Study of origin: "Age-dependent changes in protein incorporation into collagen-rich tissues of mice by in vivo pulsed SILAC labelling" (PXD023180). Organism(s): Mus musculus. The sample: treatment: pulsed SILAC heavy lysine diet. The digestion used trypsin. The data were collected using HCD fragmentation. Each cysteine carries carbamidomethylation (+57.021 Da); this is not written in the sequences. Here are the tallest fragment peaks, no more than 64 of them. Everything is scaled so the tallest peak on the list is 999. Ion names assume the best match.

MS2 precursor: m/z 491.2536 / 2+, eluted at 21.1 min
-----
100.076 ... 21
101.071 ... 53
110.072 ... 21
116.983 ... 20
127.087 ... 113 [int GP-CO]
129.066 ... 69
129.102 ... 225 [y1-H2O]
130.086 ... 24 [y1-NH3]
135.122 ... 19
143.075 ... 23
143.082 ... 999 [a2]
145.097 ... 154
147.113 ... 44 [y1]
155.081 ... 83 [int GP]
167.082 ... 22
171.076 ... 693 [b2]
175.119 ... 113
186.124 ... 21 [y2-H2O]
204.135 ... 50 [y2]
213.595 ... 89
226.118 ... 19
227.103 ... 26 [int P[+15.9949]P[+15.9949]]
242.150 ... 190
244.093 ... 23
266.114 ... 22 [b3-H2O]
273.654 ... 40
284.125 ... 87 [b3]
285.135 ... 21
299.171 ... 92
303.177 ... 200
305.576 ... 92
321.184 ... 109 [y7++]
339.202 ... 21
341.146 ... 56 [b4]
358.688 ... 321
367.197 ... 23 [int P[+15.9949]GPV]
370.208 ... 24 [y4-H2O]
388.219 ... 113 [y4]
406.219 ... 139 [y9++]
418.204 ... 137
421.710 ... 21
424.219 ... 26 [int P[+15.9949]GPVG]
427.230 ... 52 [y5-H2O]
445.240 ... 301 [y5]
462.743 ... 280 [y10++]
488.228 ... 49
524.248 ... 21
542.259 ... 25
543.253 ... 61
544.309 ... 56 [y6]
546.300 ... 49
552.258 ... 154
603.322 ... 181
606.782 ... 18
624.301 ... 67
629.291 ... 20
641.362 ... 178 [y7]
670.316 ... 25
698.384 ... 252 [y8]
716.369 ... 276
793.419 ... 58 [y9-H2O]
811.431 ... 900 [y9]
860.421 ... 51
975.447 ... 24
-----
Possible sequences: {"GP[+15.9949]P[+15.9949]GPVGPSGK": "probable"}
Formula: C42H68N12O15; Calculated mass: 980.4927 Da; Precursor mass error: -0.1 ppm; Share of listed intensity explained: 64%; Bond coverage: 9 of 10; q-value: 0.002; Precursor neutral mass: 980.493 Da; Order not shown by the fragments: P8-S9